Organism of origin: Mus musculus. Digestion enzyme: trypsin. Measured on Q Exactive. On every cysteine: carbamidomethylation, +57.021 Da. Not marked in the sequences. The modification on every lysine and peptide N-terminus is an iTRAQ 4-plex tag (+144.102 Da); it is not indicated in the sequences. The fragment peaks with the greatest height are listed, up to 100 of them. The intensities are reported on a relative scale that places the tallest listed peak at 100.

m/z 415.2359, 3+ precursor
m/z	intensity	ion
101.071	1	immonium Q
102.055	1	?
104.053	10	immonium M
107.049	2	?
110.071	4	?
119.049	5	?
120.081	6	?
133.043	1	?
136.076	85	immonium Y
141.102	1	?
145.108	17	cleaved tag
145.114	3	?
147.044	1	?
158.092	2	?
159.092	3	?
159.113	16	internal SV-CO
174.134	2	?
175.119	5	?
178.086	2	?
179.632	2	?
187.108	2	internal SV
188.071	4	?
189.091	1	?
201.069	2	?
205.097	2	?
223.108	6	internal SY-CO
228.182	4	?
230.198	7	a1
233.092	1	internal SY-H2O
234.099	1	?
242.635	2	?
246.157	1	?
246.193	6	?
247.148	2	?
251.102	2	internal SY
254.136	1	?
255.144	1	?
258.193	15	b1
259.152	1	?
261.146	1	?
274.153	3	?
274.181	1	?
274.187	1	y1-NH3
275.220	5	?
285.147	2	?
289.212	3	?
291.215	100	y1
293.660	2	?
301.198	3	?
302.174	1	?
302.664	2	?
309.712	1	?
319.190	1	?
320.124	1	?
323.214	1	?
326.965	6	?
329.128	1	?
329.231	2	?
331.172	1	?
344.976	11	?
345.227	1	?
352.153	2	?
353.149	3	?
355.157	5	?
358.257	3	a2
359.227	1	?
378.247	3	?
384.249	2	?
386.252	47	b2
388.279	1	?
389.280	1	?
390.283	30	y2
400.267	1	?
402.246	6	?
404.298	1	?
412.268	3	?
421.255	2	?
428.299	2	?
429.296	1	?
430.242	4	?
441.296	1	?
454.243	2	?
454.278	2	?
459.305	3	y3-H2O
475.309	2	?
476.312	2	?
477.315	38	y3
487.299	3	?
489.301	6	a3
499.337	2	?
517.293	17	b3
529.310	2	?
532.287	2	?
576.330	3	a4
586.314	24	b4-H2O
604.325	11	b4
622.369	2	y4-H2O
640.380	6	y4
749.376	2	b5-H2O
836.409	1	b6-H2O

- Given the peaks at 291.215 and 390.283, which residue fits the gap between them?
  Gap: 99.068 | Match: valine (V) | Residue mass: 99.068

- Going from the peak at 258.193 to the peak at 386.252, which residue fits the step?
  Taking the difference yields 128.059, in agreement with glutamine (Q), residue mass 128.059.

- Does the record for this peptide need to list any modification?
  No, there is none to report.

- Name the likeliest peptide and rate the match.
  IQMSYSVK
Probability: 0.99
Other candidates: none close